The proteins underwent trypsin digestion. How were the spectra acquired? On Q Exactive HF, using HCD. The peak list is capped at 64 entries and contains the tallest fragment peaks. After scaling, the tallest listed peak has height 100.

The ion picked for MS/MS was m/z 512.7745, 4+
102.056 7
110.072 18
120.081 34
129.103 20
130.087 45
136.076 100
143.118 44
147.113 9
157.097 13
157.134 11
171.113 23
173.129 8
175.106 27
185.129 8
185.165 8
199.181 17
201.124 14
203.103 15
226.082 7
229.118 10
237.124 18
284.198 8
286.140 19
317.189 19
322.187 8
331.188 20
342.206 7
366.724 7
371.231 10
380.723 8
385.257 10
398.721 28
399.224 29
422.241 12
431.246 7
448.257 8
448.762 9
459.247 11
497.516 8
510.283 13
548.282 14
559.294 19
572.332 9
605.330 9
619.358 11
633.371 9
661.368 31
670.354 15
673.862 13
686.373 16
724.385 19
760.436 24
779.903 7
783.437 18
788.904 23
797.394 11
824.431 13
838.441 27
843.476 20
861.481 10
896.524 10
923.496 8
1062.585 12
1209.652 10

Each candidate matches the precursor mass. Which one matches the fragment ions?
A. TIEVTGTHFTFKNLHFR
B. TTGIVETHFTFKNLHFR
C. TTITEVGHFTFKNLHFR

B fits best.

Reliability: very strong, 99%
Labelled peaks: [(102.056, "imm(E)"), (110.072, "imm(H)"), (120.081, "imm(F)"), (175.106, "a2"), (203.103, "b2"), (322.187, "y2"), (371.231, "int(TGIV)"), (399.224, "y6-NH3 2+"), (459.247, "y3"), (559.294, "y13 3+"), (572.332, "y4"), (605.330, "y9 2+"), (673.862, "y10 2+"), (686.373, "y5"), (724.385, "y11 2+"), (779.903, "y12-H2O 2+"), (788.904, "y12 2+"), (838.441, "y13 2+"), (923.496, "y15 2+"), (1062.585, "y8"), (1209.652, "y9")]